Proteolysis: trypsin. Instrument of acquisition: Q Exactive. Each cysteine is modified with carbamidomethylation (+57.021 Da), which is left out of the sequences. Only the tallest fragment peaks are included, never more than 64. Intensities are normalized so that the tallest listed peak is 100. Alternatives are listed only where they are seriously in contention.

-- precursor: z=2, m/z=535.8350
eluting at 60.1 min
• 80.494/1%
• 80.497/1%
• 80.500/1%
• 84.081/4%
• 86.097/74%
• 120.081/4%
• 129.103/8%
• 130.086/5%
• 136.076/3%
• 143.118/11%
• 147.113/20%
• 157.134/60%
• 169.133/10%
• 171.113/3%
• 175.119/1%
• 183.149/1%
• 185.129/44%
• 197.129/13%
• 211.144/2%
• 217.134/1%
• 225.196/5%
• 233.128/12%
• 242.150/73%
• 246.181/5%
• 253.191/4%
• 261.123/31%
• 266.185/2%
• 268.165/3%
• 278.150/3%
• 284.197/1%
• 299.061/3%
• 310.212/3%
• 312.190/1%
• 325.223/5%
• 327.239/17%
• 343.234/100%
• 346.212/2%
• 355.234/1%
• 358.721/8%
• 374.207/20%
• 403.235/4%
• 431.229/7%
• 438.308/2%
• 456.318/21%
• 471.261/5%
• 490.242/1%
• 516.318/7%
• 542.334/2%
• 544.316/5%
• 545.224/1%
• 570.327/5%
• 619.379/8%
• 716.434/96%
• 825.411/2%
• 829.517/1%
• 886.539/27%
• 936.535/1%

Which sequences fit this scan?
  ALGLPYLPVK 0.99

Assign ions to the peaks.
147.113 is y1 +K, 246.181 is y2 +V, 343.234 is y3 +P, 456.318 is y4 +L, 619.379 is y5 +Y, 716.434 is y6 +P, 358.721 is y6^2, 829.517 is y7 +L, 886.539 is y8 +G, 185.129 is b2 +AL, 242.150 is b3 +G, 355.234 is b4 +L, 129.103 is y1-18, 130.086 is y1-17, 325.223 is y3-18, 438.308 is y4-18, 157.134 is a2, 327.239 is a4, 143.118 is int. LG-28, 169.133 is int. PV-28, 171.113 is int. LG, 183.149 is int. LP-28, 197.129 is int. PV, 211.144 is int. LP, 233.128 is int. PY-28, 261.123 is int. PY, 268.165 is int. GLP, 284.197 is int. LGL, 310.212 is int. LPV, 374.207 is int. LPY, 431.229 is int. GLPY, 471.261 is int. PYLP, 570.327 is int. PYLPV, 84.081 is imm. K-17, 86.097 is imm. L/I, 136.076 is imm. Y

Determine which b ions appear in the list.
b2, b3 and b4.